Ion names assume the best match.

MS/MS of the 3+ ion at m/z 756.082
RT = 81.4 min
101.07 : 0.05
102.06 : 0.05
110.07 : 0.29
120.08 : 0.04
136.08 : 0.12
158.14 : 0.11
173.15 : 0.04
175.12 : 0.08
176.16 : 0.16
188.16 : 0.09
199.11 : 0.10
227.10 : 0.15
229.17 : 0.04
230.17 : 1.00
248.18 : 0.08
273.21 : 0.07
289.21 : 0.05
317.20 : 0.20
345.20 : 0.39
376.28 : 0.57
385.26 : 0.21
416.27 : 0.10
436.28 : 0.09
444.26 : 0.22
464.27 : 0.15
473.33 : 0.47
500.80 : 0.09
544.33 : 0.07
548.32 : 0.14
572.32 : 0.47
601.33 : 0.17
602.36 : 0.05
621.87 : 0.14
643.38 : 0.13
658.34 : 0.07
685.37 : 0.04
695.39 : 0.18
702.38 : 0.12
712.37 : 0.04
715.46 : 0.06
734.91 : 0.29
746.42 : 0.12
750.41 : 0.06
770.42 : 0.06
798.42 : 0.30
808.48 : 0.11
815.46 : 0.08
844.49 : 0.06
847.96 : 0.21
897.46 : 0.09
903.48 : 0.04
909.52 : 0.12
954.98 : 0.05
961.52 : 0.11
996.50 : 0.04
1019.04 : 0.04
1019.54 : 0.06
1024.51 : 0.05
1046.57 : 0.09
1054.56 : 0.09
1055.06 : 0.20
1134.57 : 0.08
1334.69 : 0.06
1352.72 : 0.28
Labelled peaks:
ion	m/z
whole tag	230.17
y1	376.28
y2	473.33
b3	572.32
b1	345.20
b5	798.42
y10^2+	734.91
b2	444.26
y12^2+	847.96
a1	317.20
PE internal	227.10
y8^2+	621.87
y14^2+	961.52
a2	416.27
PE-CO internal	199.11
b13^2+	897.46
y6^2+	500.80
a3	544.33
y4	715.46
y5	844.49
parent-NH3^3+	750.41
b7	1024.51
imm. E	102.06
imm. Q	101.07
y13-NH3^2+	903.48
Potential peptides: {"(+229.16)-DVQPEPELERELEPK(+229.16)": 0.99}
Formula: C94[13C]8H166N22[15N]2O33 | Calculated mass: 2265.2258 Da | Bond coverage: 10 of 14 | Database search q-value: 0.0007 | Observed mass: 2265.224 Da | Residues the ladder does not order: P4-E5, P6-E7, L8-E9, L12-E13

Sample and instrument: The biological material was derived from Canis lupus familiaris. Enzyme: trypsin. For these measurements the instrument was Q Exactive Plus.